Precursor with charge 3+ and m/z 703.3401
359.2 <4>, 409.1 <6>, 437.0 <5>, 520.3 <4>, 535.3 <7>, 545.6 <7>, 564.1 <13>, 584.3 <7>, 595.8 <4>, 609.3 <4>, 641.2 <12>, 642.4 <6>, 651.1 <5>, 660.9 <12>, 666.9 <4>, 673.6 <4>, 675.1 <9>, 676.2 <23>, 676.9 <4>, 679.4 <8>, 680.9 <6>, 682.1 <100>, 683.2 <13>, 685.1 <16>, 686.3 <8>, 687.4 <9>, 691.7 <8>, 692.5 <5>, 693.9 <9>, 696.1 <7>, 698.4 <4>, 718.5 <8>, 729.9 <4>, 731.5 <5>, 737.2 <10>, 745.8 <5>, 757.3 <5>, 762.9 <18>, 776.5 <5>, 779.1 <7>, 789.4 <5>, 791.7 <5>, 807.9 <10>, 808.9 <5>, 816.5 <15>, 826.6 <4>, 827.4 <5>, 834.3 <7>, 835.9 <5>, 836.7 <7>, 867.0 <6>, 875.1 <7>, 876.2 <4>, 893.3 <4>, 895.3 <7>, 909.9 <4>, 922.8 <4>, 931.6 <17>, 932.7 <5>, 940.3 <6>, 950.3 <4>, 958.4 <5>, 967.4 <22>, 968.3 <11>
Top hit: [-17.0265]-QPDLFKDIVNM[+15.9949]LMHHDR
Conf.: medium, 75%
Also possible: [-17.0265]-QPDLFKDIVNMLM[+15.9949]HHDR, very low, 20%
Precursor neutral mass: 2106.998 Da
Peak assignments, taking the likeliest candidate: 535.3 = y8 2+, 564.1 = y4, 584.3 = b5, 641.2 = y10 2+, 762.9 = y12 2+, 827.4 = b7, 967.4 = b16 2+

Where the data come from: Digestion was done with trypsin. Fragmentation technique: CID. Low-resolution MS/MS; allow 0.5 m/z on fragment masses.